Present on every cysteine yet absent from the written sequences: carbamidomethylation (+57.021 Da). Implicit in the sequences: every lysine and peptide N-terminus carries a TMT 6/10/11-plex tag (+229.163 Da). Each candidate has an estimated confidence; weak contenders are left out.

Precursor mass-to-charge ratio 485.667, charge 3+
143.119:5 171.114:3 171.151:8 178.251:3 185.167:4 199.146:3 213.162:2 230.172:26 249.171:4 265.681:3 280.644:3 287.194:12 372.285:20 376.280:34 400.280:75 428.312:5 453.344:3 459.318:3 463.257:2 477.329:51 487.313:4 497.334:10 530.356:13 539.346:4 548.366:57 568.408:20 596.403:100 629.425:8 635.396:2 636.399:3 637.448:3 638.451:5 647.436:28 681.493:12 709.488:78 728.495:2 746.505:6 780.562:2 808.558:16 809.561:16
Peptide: GIPVLVVATK (confidence 0.99)
PTMs: only the fixed ones
Calculated mass: 1453.9638 Da
Intensity explained: 94%
From protein: Probable GTP-binding protein EngB (engB, B8FVH0)
Position in protein: 135-144
Taxon: Desulfitobacterium hafniense
Neutral mass: 1453.979 Da
Residues whose order the peaks leave open: none
Fragment assignments:
y1	376.280
y2	477.329
y3	548.366
y4	647.436
y5	746.505
b1	287.194
b2	400.280
b3	497.334
b4	596.403
b5	709.488
b6	808.558
y2-H2O	459.318
y3-H2O	530.356
y3-H2O 2+	265.681
y4-H2O	629.425
y5-H2O	728.495
a2	372.285
a4	568.408
a5	681.493
a6	780.562
int VA-CO	143.119
int VA	171.114
int VV-CO	171.151
int VL-CO	185.167
int VV	199.146
int VL	213.162
cleaved tag	230.172
b6 isotope	809.561

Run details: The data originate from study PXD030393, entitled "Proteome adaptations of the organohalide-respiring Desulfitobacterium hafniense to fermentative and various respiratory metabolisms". The sample was taken from Desulfitobacterium hafniense DCB-2. Sample conditions: strain: DCB-2; material: cells; extract: OFF-Gel peptide fraction; fraction: 12. Digestion of the proteins employed trypsin. Acquisition: HCD on Orbitrap Fusion Lumos.